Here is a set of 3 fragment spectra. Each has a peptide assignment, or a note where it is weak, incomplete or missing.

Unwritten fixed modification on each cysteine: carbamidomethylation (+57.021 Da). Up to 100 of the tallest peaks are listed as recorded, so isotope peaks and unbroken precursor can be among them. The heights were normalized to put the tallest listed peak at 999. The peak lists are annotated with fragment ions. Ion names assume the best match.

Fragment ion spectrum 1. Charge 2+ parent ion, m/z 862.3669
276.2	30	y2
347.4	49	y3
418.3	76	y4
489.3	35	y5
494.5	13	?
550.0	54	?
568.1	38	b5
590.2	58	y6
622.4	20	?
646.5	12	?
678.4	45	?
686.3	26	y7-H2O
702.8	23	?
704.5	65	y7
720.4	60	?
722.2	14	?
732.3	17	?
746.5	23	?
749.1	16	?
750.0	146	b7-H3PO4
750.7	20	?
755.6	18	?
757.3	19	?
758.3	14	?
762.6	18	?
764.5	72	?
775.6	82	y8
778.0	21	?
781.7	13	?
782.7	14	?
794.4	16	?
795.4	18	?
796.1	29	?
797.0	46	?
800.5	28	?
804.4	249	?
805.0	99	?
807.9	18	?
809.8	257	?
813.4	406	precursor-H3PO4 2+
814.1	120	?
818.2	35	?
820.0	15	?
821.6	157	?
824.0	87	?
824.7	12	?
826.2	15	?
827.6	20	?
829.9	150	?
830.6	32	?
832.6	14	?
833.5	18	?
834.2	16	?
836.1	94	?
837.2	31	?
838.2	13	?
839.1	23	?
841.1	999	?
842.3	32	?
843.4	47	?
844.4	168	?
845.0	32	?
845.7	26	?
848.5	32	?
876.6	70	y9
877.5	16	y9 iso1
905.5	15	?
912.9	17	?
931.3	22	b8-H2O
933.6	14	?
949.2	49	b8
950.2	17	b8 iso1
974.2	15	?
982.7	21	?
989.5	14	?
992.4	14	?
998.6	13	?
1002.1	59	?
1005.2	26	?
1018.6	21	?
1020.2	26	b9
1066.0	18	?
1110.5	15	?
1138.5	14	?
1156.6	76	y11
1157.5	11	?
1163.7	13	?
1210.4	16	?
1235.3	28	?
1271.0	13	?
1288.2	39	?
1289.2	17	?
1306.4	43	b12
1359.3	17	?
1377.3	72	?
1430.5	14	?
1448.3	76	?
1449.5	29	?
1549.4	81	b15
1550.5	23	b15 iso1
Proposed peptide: (ac)-SAS(ph)TVS(ph)ITANTAAATR, more likely than not / (ac)-S(ph)ASTVS(ph)ITANTAAATR, less likely / (ac)-SAST(ph)VS(ph)ITANTAAATR, less likely
Localization is not certain.

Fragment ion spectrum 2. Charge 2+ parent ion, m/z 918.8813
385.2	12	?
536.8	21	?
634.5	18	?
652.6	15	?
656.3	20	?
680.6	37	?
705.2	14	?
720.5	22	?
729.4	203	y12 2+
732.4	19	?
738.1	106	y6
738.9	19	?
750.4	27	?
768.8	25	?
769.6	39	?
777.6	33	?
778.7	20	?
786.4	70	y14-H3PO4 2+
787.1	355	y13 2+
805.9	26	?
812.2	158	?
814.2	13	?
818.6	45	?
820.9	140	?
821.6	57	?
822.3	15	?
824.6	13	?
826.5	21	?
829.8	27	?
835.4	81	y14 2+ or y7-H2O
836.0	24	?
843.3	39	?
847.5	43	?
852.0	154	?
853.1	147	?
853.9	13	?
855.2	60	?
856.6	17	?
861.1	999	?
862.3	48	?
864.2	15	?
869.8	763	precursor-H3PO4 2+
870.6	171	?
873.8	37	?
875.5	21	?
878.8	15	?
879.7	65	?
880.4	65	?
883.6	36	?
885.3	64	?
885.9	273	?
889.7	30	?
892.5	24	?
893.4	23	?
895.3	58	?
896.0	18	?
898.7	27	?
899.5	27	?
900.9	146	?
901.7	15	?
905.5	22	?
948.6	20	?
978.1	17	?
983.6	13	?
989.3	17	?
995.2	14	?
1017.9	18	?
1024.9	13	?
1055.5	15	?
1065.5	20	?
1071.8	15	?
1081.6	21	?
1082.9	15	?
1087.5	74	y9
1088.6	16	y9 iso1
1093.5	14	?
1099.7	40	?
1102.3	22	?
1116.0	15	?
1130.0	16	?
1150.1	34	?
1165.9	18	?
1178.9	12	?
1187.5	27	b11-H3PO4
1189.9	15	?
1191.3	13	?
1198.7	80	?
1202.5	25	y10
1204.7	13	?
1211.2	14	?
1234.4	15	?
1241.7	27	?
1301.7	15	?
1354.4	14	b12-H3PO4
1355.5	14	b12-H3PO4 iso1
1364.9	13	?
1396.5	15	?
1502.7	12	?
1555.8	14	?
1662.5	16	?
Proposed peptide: S(ph)PDRVDSFDVSS(ph)PIR, highly likely
Bond coverage: 5 of 14

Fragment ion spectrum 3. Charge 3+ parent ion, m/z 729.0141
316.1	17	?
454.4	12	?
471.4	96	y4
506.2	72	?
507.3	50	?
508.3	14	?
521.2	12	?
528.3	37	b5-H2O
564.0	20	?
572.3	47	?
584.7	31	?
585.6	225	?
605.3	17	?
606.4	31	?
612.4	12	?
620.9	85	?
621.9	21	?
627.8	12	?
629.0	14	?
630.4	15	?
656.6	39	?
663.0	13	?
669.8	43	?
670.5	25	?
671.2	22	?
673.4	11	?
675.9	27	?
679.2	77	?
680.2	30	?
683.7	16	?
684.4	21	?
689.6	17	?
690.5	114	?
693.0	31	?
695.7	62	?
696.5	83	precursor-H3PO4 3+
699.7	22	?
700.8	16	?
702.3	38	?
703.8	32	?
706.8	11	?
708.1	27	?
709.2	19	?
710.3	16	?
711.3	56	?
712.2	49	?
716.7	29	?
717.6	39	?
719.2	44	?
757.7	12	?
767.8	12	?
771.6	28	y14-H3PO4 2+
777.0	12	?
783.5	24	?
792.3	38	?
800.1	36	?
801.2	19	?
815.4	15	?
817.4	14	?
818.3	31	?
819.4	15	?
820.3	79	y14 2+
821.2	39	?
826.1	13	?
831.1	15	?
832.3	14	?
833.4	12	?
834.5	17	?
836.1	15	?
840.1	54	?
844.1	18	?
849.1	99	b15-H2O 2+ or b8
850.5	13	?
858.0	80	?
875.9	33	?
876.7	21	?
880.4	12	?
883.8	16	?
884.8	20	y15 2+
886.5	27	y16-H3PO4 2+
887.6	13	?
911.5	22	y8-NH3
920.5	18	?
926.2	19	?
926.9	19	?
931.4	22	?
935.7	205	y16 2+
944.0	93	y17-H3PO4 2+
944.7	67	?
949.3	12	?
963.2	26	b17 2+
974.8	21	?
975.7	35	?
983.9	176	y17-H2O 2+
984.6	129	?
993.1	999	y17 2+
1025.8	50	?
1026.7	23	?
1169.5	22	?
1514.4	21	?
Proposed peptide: SIDTESESIS(ph)QDKTIPIKN, about even / SIDTESES(ph)ISQDKTIPIKN, less likely / SIDTESESISQDKT(ph)IPIKN, less likely
Localization is not certain.

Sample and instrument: organism=Arabidopsis thaliana. Peptides were generated by digestion with trypsin. Data acquired on LTQ Orbitrap. MS2 resolution: low (0.5 m/z tolerance).